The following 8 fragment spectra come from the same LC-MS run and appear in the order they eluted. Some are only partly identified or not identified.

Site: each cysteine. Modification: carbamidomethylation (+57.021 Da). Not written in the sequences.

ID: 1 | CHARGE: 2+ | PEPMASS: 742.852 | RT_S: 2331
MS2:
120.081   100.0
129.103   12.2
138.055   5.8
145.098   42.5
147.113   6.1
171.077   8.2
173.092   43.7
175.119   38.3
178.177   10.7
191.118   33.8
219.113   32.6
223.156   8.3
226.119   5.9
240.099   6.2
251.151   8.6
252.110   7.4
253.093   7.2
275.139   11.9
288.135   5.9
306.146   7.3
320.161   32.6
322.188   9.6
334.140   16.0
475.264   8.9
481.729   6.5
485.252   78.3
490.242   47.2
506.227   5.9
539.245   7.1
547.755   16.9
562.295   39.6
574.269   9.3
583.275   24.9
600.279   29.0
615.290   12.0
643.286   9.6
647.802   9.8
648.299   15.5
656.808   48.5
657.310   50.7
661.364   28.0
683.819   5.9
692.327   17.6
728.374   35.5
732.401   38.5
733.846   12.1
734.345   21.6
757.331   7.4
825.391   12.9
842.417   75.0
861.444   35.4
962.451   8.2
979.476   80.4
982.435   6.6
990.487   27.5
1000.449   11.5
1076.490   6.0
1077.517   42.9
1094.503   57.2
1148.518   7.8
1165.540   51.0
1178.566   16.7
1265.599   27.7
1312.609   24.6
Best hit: TAFADHNKDYFR (0.99)
Molecular formula: C67H93N19O20; Bonds covered: 11 of 11; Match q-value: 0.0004; Order taken from the database: none
Peak assignments:
175.119,y1
322.188,y2
485.252,y3
600.279,y4
728.374,y5
842.417,y6
979.476,y7
490.242,y7++
1094.503,y8
547.755,y8++
1165.540,y9
583.275,y9++
1312.609,y10
656.808,y10++
692.327,y11++
173.092,b2
320.161,b3
506.227,b5
643.286,b6
757.331,b7
1000.449,b9
825.391,y6-NH3
962.451,y7-NH3
481.729,y7-NH3++
1076.490,y8-H2O
539.245,y8-NH3++
1148.518,y9-NH3
574.269,y9-H2O++
647.802,y10-H2O++
648.299,y10-NH3++
683.819,y11-NH3++
982.435,b9-H2O
145.098,a2
615.290,a6
733.846,precursor-H2O++
734.345,precursor-NH3++
191.118,internal AF-CO
219.113,internal AF
252.110,internal HN
253.093,internal DH
334.140,internal FAD
120.081,imm. F
657.310,y10++ isotope

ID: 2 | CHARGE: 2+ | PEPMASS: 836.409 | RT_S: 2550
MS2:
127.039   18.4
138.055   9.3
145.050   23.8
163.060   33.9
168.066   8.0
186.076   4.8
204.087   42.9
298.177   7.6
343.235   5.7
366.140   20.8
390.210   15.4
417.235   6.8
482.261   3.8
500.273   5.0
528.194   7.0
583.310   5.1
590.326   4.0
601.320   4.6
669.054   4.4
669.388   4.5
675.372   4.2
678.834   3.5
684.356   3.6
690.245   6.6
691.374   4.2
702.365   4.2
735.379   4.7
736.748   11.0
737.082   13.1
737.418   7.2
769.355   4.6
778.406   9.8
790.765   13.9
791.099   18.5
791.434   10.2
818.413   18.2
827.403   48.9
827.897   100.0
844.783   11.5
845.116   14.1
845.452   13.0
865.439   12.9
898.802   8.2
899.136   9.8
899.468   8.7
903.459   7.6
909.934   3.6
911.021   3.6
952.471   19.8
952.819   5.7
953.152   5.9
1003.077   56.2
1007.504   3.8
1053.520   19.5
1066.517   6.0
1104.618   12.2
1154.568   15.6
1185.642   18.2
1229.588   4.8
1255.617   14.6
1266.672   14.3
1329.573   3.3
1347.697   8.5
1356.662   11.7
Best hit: no peptide assigned

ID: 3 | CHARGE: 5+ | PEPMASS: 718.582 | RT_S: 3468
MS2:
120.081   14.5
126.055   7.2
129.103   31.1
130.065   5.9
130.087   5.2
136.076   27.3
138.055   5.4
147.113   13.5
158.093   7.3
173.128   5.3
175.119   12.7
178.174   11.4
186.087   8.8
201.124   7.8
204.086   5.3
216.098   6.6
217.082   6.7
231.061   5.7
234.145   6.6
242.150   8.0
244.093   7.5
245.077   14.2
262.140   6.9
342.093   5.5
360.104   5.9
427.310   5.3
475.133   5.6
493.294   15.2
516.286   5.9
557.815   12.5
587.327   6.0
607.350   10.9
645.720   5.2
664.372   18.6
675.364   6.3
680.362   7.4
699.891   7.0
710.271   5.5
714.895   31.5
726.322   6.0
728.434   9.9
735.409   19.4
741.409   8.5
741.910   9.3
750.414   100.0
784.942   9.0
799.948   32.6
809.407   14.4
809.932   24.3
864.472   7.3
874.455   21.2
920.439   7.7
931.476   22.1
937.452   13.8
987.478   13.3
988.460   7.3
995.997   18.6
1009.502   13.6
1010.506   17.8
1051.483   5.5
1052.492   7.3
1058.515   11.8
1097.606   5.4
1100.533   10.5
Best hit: AALQGLKPAVTHSGSLDEN[+0.9840]EVAANVETRPELITR at M+1 (0.55) / AALQ[+0.9840]GLKPAVTHSGSLDENEVAANVETRPELITR at M+1 (0.25)
Peak assignments for the leading candidate:
175.119,y1
728.434,y6
493.294,y8++
557.815,y9++
607.350,y10++
664.372,y11++
699.891,y12++
735.409,y13++
784.942,y14++
1010.506,b20++
158.093,y1-NH3
1097.606,y9-NH3

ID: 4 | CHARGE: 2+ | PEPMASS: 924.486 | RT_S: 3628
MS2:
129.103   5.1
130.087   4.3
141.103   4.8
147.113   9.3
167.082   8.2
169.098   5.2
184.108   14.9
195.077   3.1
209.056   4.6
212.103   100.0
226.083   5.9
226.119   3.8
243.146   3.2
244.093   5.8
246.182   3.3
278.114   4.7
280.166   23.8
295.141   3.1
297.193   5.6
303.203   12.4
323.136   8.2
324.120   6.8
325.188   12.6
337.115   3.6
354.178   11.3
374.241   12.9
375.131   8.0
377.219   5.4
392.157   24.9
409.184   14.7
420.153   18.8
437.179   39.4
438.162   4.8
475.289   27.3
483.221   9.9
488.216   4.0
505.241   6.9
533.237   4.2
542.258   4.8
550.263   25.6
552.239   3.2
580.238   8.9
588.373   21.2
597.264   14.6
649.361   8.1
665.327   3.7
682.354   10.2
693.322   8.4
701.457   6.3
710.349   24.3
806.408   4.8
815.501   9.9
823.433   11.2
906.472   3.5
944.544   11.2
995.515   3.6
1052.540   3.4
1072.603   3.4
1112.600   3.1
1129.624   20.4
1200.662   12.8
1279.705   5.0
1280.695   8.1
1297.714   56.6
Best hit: ENPN[-17.0265]LPAGQENIITAGVK (0.70)
Peak assignments:
147.113,y1
246.182,y2
303.203,y3
374.241,y4
475.289,y5
588.373,y6
701.457,y7
815.501,y8
944.544,y9
1072.603,y10
1129.624,y11
1200.662,y12
1297.714,y13
649.361,y13++
244.093,b2
438.162,b4
129.103,y1-H2O
130.087,y1-NH3
1112.600,y11-NH3
1279.705,y13-H2O
1280.695,y13-NH3
226.083,b2-H2O
323.136,b3-H2O
324.120,b3-NH3
420.153,b4-H2O
533.237,b5-H2O
226.119,internal PAG
354.178,internal PAGQ
483.221,internal PAGQE
597.264,internal PAGQEN

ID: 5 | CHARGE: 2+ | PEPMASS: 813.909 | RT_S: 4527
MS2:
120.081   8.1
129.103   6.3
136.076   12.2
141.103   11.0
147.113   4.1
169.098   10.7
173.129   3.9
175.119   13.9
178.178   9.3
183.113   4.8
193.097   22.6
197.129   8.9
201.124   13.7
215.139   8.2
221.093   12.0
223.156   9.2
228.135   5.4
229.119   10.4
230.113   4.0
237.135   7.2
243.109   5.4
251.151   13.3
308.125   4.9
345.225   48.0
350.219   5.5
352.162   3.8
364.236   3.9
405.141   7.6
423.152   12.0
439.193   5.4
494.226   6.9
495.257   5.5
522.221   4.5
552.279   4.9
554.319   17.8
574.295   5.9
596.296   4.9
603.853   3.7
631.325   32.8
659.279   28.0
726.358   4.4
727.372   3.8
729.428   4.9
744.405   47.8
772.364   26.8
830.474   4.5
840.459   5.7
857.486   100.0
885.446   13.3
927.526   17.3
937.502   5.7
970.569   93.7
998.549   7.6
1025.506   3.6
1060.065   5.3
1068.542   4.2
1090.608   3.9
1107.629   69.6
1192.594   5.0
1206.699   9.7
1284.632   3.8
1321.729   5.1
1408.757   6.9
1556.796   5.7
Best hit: LTESQMTDLINYAK (0.70)
Peak assignments:
147.113,y1
495.257,y4
937.502,y8
1068.542,y9
215.139,b2
129.103,y1-H2O
201.124,y2-NH3
197.129,b2-H2O
136.076,imm. Y

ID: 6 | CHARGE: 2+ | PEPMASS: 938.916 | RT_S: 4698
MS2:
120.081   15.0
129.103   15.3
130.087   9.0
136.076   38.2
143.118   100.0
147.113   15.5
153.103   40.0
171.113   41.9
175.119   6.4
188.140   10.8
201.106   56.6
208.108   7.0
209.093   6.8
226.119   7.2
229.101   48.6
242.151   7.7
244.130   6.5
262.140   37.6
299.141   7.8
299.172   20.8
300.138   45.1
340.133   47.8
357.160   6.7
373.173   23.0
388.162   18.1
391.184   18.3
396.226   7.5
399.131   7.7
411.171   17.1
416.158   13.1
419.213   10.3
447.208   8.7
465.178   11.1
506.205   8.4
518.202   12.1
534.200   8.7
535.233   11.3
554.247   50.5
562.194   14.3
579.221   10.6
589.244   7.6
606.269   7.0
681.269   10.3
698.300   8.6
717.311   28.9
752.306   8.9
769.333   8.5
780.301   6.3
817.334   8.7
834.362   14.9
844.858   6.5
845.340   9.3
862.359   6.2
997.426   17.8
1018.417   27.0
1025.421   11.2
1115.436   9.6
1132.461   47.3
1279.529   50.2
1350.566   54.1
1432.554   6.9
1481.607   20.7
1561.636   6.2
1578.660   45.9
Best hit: GLQPMAFND[-18.0106]GFYYEDK (0.85)
Molecular formula: C87H117N19O26S; Bonds covered: 12 of 15; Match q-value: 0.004; Order taken from the database: G1-L2, D9-F11
Peak assignments:
147.113,y1
262.140,y2
391.184,y3
554.247,y4
717.311,y5
1018.417,y8
1132.461,y9
1279.529,y10
1350.566,y11
1481.607,y12
1578.660,y13
171.113,b2
299.172,b3
396.226,b4
129.103,y1-H2O
130.087,y1-NH3
244.130,y2-H2O
373.173,y3-H2O
1115.436,y9-NH3
1561.636,y13-NH3
844.858,y14-H2O++
153.103,b2-H2O
143.118,a2
201.106,internal PM-CO
226.119,internal QP
229.101,internal PM
242.151,internal LQ
300.138,internal PMA
357.160,internal QPM
416.158,internal FND[-18.0106]G
447.208,internal PMAF
465.178,internal D[-18.0106]GFY
120.081,imm. F
136.076,imm. Y

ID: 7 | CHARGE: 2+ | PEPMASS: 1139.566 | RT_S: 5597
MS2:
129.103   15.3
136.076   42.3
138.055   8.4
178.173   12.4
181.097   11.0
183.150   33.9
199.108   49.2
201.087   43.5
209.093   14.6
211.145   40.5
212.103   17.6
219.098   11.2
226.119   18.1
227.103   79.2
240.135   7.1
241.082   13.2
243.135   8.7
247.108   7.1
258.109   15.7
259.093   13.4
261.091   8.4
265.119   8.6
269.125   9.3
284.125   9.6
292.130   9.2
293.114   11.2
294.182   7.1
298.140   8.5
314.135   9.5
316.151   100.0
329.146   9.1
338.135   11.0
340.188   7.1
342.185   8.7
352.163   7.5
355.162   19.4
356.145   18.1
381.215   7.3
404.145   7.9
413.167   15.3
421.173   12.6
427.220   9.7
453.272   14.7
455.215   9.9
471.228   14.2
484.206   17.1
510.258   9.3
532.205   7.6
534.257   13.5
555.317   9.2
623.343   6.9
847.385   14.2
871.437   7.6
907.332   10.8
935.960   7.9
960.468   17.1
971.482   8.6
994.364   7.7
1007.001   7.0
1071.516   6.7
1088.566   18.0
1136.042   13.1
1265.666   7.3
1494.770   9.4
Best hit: DDPNGTALTQAEVTELIEYAK (0.75)
Peak assignments:
381.215,y3
510.258,y4
623.343,y5
1265.666,y11
1494.770,y13
129.103,y1-H2O
136.076,imm. Y

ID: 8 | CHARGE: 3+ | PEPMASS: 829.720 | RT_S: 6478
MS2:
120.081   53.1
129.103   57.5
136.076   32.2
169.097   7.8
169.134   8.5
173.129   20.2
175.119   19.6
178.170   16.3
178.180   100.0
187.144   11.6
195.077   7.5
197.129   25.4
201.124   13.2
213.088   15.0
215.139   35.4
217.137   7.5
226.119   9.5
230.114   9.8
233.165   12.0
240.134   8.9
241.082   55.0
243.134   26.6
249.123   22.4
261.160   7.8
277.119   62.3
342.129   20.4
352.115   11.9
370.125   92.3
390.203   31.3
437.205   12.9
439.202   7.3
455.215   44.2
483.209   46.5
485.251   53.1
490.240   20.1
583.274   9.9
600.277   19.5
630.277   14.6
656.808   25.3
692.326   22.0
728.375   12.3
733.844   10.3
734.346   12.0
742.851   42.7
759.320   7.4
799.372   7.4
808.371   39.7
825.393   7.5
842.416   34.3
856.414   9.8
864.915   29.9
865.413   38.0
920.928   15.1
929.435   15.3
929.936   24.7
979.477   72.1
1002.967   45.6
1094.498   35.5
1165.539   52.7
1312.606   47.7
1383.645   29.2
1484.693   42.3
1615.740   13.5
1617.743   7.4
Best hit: EEE[-18.0106]IFELMTAFADHNKDYFR (0.30) / EE[-18.0106]EIFELMTAFADHNKDYFR (0.30) / E[-18.0106]EEIFELMTAFADHNKDYFR (0.30)
Peak assignments for the leading candidate:
175.119,y1
485.251,y3
600.277,y4
728.375,y5
842.416,y6
979.477,y7
490.240,y7++
1094.498,y8
1165.539,y9
583.274,y9++
1312.606,y10
656.808,y10++
1383.645,y11
692.326,y11++
1484.693,y12
742.851,y12++
1615.740,y13
808.371,y13++
864.915,y14++
929.435,y15++
1002.967,y16++
370.125,b3
483.209,b4
630.277,b5
759.320,b6
825.393,y6-NH3
733.844,y12-H2O++
799.372,y13-H2O++
920.928,y15-NH3++
241.082,b2-H2O
352.115,b3-H2O
342.129,a3
455.215,a4
215.139,internal EL-CO
233.165,internal IF-CO
243.134,internal EL
249.123,internal FE-CO
261.160,internal IF
277.119,internal FE
390.203,internal IFE
120.081,imm. F
136.076,imm. Y
734.346,y12-H2O++ isotope
865.413,y14++ isotope
929.936,y15++ isotope

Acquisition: The protease used was trypsin. Fragmentation was carried out by HCD, with Orbitrap Fusion Lumos as the instrument.